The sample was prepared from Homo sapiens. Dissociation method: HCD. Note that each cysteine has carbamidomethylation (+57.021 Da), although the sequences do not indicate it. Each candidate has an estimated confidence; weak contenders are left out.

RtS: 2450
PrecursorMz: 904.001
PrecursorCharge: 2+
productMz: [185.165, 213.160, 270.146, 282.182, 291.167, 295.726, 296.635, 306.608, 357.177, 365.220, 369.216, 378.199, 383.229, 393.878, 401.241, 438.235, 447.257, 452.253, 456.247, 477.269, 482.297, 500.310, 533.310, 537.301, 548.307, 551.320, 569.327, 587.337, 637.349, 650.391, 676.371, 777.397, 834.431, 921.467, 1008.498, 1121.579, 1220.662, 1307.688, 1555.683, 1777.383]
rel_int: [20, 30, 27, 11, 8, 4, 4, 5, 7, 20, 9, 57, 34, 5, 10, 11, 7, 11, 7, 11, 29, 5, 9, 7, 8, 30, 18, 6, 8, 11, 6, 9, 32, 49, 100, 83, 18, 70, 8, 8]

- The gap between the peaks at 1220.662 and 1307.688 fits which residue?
  Difference 87.026, in line with serine (S) (residue mass 87.032).

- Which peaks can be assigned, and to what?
  185.165 a2, 213.160 b2, 282.182 b3-H2O, 291.167 y3, 378.199 y4, 383.229 b4-H2O, 401.241 b4, 477.269 y5, 482.297 b5-H2O, 500.310 b5, 548.307 y6, 569.327 b6-H2O, 587.337 b6, 676.371 y7, 834.431 y9, 921.467 y10, 1008.498 y11, 1121.579 y12, 1220.662 y13, 1307.688 y14

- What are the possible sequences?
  {"IVSTVSVLSSGTQAVSGSK": "99%"}